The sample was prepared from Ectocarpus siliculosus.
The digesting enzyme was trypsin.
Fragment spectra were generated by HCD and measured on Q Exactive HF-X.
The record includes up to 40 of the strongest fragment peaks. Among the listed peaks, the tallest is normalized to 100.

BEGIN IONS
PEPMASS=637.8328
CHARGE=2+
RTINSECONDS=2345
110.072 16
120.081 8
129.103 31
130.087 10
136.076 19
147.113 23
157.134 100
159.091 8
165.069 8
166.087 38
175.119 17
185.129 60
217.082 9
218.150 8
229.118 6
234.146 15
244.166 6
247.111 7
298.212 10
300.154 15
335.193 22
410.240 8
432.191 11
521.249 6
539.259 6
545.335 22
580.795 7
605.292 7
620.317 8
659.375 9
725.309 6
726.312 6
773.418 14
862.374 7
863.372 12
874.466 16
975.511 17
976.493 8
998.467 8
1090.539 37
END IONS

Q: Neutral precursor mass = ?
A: From (m/z − 1.00728) × 2 we get 1273.651 Da.

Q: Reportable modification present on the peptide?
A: No, nothing to report.

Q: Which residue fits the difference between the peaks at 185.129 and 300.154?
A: The gap amounts to 115.025; the matching residue is aspartate (D) at residue mass 115.027.

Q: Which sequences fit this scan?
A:
1. ALDTTNNPITSK (confident)

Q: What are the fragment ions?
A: a2 (157.134), b2 (185.129), y10 (1090.539), y1-H2O (129.103), y1 (147.113), y5 (545.335), y3 (335.193), y9 (975.511), y8 (874.466), y2 (234.146), b3 (300.154), y7 (773.418), y1-NH3 (130.087), internal-DT (217.082), y6 (659.375), internal-LD (229.118)

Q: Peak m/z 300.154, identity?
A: That's b3 at m/z 300.154, in other words the first 3 residues (ALD), charge 1+.